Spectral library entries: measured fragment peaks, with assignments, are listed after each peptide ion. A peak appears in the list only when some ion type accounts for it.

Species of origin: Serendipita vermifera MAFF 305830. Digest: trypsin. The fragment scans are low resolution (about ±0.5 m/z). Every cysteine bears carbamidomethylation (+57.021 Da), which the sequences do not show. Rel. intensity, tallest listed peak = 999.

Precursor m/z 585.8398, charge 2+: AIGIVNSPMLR
175.16, 71 <y1> / 242.21, 144 <b3> / 270.23, 50 <y2-H2O> / 327.24, 139 <a4> / 355.16, 163 <b4> / 454.15, 124 <b5> / 493.76, 161 <y9^2> / 516.40, 153 <y4> /
568.55, 213 <b6> / 577.19, 493 <precursor-H2O^2> / 603.34, 172 <y5> / 655.38, 58 <b7> / 717.39, 741 <y6> / 816.39, 999 <y7> / 817.31, 229 <y7 M+1> / 986.42, 126 <y9> /
987.38, 46 <y9 M+1> / 996.60, 68 <b10>
Confidence: near certain, 99%